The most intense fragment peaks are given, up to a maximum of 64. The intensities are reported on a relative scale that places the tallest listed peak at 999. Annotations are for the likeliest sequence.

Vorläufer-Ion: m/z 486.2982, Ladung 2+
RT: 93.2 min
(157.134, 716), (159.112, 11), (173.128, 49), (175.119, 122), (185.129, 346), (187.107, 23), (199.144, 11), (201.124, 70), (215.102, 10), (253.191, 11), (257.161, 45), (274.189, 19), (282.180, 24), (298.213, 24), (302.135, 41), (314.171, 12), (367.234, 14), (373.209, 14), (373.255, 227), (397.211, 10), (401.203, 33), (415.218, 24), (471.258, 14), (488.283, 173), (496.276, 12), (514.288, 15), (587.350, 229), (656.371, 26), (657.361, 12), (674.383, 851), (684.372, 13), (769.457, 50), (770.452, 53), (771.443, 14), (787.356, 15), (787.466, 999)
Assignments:
175.12  y1+
274.19  y2+
373.26  y3+
488.28  y4+
587.35  y5+
674.38  y6+
787.47  y7+
185.13  b2+
298.21  b3+
257.16  y2-NH3+
471.26  y4-NH3+
656.37  y6-H2O+
657.36  y6-NH3+
769.46  y7-H2O+
367.23  b4-H2O+
157.13  a2+
159.11  int(SV-CO)
173.13  int(LS-CO)
187.11  int(SV)
199.14  int(VV)
201.12  int(LS)
215.10  int(VD)
302.14  int(SVD)
314.17  int(VDV)
401.20  int(SVDV)
415.22  int(LSVD)
Proposed peptide: AILSVDVVR
Conf.: very high
Competing matches: none
Modifications: none | Formula: C43H78N12O13 | Mass error: +0.7 ppm | Bond coverage: 7 of 8 | Protein match: Restriction endonuclease type I HsdR N-terminal domain-containing protein (Bd2673, Q6MJU5) | Residues: 199-207 | Protein's organism: Bdellovibrio bacteriovorus | Precursor neutral mass: 970.582 Da

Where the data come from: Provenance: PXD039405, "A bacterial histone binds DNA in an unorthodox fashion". The peptides result from digestion with trypsin. For these spectra the fragmentation method was HCD.